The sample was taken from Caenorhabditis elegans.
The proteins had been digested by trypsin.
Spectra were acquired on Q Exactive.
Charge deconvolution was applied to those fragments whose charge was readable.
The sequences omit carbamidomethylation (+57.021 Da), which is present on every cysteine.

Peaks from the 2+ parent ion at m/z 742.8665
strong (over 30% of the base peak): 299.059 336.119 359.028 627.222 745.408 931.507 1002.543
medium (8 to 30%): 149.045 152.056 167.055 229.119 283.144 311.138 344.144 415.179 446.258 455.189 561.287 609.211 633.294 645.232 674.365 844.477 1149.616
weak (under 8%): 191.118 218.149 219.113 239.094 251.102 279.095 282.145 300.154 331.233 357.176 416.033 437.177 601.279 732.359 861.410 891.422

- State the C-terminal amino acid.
  That is lysine (K).

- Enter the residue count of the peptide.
  14 residues long.

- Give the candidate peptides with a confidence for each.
  GDYFASVAIDDIAK
Estimated confidence: 99%

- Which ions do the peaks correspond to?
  {"218.149": "y2", "331.233": "y3", "446.258": "y4", "561.287": "y5", "674.365": "y6", "745.408": "y7", "844.477": "y8", "931.507": "y9", "1002.543": "y10", "1149.616": "y11", "336.119": "b3", "191.118": "internal FA-CO", "219.113": "internal FA", "229.119": "internal ID", "251.102": "internal DY-CO", "279.095": "internal DY", "283.144": "internal YF-CO", "300.154": "internal AID", "311.138": "internal YF", "344.144": "internal IDD", "415.179": "internal AIDD"}

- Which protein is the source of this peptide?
  Ribosome biogenesis protein BOP1 homolog (Y48B6A.1, Q9U2A9), residues 472 to 485.

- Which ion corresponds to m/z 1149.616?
  The peak at m/z 1149.616 is the ion y11, which here means the last 11 residues (FASVAIDDIAK), charge 1+.

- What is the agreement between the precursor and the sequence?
  Expected m/z 742.8670; deviation -0.7 ppm.

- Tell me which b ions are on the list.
  b3.